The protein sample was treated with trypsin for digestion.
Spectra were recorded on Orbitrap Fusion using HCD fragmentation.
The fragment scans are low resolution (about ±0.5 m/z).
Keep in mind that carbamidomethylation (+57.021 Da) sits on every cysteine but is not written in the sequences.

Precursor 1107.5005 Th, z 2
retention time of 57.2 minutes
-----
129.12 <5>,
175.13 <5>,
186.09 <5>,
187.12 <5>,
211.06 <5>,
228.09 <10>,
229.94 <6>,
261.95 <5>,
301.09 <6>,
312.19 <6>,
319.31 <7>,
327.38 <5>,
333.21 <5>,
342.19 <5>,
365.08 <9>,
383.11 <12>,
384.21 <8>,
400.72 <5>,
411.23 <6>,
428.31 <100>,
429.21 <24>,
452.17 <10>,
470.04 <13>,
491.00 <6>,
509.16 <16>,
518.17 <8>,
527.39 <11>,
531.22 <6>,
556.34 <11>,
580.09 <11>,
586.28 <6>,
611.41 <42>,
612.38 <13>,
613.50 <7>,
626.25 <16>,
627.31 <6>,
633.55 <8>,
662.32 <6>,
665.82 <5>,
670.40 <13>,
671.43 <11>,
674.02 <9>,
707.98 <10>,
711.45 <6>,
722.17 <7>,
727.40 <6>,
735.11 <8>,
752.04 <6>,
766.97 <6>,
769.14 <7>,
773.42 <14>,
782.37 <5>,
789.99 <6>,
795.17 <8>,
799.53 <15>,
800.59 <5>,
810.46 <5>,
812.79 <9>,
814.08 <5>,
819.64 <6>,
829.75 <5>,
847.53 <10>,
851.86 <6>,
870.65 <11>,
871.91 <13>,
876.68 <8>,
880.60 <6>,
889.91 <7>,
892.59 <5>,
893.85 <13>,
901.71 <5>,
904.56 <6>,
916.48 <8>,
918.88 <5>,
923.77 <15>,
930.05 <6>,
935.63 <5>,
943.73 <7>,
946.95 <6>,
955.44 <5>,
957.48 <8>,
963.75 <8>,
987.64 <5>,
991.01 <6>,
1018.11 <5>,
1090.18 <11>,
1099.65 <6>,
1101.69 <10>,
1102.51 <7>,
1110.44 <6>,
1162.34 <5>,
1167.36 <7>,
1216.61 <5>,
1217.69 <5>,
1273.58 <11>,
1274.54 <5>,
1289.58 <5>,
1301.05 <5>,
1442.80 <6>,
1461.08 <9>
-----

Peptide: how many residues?
24 residues in total.

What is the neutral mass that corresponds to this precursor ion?
Using (m/z − 1.00728) × 2, the mass is 2212.986 Da.

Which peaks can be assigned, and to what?
- y1, 175.13
- b3, 312.19
- b4-H2O, 365.08
- b4, 383.11
- y4-NH3, 411.23
- y4, 428.31
- y4 13C, 429.21
- b5-H2O, 452.17
- b5, 470.04
- b6-H2O, 509.16
- b6, 527.39
- y5, 556.34
- b7, 626.25
- b7 13C, 627.31
- y7, 670.40
- a8, 727.40
- y8-NH3, 782.37
- y8, 799.53
- y8 13C, 800.59
- y9, 870.65
- y20++, 916.48
- y10, 957.48
- y12, 1101.69
- y12 13C, 1102.51
- y13, 1216.61
- y13 13C, 1217.69
- y14, 1273.58
- y14 13C, 1274.54

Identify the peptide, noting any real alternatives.
(pyro)-QLSASGVEGEGDGSSAEGGQPGVR
P(correct): 0.99
Runners-up: n/a